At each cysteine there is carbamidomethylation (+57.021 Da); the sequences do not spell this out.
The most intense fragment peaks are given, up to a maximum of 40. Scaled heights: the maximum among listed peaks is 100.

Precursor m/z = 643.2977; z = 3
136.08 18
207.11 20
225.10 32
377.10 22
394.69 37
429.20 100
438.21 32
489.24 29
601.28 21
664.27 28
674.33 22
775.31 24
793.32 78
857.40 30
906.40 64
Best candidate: SHHALGANSFIEDKDTGE
Est. probability: 90%
Chemical formula: C81H122N24O31 | Error: +0.3 ppm | Matched intensity: 80% | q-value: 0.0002 | Measured neutral mass: 1926.871 Da
Peak assignments: 429.20 b9-H2O^2, 793.32 y7, 906.40 y8, 394.69 b8^2, 438.21 b9^2, 225.10 b2, 857.40 b9-H2O, 664.27 y6, 775.31 y7-H2O, 674.33 b7

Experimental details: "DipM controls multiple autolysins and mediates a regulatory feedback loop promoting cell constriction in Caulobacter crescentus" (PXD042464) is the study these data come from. The specimen is from Caulobacter vibrioides. Experimental condition: strain: NA1000 derivative; material: cells; extract: anti-FLAG co-immunoprecipitation after formaldehyde crosslinking. Proteins were subjected to digestion with trypsin. Which instrument and fragmentation? Q Exactive Plus and HCD.